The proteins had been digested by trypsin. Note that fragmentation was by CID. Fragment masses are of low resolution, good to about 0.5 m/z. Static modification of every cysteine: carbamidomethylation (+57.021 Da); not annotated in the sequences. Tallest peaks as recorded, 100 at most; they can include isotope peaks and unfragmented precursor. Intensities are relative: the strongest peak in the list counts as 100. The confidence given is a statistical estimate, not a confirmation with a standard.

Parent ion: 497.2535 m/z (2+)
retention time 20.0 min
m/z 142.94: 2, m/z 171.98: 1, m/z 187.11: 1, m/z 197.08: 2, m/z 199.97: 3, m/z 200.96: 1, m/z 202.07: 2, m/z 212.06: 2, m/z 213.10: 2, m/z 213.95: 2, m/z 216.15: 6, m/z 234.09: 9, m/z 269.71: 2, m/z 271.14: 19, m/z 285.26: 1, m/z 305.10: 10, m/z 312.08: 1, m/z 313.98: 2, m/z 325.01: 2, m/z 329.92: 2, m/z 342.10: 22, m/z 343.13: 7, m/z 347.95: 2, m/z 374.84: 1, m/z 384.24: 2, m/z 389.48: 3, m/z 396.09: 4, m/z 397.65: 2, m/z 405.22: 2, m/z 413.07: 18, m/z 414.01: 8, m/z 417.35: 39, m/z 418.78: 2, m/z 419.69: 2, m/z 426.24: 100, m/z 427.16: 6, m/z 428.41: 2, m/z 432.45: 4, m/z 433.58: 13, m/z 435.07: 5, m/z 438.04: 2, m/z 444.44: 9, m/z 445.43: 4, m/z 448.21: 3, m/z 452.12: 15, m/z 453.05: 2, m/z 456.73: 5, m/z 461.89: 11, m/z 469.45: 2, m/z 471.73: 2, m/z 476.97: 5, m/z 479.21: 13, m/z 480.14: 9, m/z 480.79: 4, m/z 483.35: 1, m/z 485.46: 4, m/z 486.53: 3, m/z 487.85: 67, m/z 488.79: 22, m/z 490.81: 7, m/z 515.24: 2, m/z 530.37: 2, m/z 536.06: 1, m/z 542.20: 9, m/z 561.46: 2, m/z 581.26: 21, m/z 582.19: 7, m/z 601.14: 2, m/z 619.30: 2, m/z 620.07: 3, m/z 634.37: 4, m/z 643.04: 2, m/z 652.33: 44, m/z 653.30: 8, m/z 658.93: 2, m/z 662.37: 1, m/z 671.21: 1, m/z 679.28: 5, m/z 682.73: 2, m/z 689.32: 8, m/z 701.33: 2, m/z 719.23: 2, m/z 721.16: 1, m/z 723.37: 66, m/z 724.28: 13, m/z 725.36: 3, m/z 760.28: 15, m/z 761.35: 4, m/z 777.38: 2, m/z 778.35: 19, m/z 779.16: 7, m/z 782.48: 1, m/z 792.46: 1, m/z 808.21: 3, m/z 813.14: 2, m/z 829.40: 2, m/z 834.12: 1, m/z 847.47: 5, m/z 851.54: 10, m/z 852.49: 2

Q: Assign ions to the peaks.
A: y2-H2O 216.15, y2 234.09, b3 271.14, y3 305.10, b4 342.10, b5-NH3 396.09, b5 413.07, y8-H2O++ 417.35, y8++ 426.24, y4 452.12, y4 iso1 453.05, y9++ 461.89, p-H2O++ 487.85, b6 542.20, y5 581.26, y5 iso1 582.19, y6 652.33, y6 iso1 653.30, b7 689.32, y7 723.37, y7 iso1 724.28, b8 760.28, b8 iso1 761.35, b9-H2O 829.40, b9 847.47, y8 851.54, y8 iso1 852.49

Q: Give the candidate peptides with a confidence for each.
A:
1. AAQAAEFASK (prob. 99%)